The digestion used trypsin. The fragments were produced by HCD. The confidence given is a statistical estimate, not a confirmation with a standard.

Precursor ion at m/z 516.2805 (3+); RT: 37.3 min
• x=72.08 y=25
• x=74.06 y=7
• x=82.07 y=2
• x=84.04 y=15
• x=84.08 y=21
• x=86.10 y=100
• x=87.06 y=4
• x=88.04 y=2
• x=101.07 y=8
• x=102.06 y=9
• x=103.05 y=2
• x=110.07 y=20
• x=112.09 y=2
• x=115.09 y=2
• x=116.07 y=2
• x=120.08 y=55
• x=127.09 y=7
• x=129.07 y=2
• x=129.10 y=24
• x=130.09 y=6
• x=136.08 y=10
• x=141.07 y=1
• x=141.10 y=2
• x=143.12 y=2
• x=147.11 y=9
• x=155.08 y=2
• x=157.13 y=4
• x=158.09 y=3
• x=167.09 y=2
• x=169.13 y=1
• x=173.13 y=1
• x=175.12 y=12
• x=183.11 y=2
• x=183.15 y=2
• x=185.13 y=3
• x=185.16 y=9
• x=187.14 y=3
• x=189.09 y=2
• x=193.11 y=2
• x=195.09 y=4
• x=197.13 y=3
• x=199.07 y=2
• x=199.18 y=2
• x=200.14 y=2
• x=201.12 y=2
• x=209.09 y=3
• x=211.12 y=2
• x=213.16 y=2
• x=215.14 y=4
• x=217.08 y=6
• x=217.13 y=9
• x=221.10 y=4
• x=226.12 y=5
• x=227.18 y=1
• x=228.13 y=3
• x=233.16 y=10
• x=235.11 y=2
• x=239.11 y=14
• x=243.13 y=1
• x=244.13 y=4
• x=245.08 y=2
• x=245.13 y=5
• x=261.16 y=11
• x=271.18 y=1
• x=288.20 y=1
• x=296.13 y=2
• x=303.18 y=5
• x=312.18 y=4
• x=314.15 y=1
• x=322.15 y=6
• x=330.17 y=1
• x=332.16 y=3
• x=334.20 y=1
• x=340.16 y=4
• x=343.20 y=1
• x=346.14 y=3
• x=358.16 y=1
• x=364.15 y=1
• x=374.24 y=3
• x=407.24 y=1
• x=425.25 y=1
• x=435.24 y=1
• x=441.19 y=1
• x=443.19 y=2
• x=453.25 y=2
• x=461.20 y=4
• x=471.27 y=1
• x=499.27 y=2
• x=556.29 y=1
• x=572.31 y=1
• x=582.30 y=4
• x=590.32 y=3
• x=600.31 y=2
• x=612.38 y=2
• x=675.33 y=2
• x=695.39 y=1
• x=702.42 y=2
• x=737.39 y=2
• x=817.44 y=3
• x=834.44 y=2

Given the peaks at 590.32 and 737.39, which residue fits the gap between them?
The gap amounts to 147.07; the matching residue is phenylalanine (F) at residue mass 147.07.

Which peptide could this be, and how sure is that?
FITHTIPFSEINK
How sure: confident, 99%

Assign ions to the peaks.
74.06 y1^2+, 84.04 E-18 immonium, 84.08 K-17 immonium, 86.10 L/I immonium, 87.06 N immonium, 102.06 E immonium, 110.07 H immonium, 120.08 F immonium, 129.10 y1-18, 130.09 y1-17, 147.11 y1, 187.14 internal IT-28, 189.09 internal SE-28, 197.13 internal IT-18, 199.07 internal SE-18, 200.14 internal IN-28, 211.12 internal TH-28, 215.14 internal IT, 217.08 internal SE, 217.13 internal PF-28, 221.10 internal TH-18, 228.13 internal IN, 233.16 a2, 239.11 internal TH, 243.13 internal EI, 244.13 y2-17, 245.13 internal PF, 261.16 b2, 314.15 internal PFS-18, 322.15 internal THT-18, 330.17 internal SEI, 332.16 internal PFS, 340.16 internal THT, 346.14 internal FSE-18, 364.15 internal FSE, 374.24 y3, 453.25 internal ITHT, 461.20 internal PFSE, 471.27 a4, 499.27 b4, 572.31 y5-18, 582.30 b5-18, 590.32 y5, 600.31 b5, 695.39 b6-18, 737.39 y6, 834.44 y7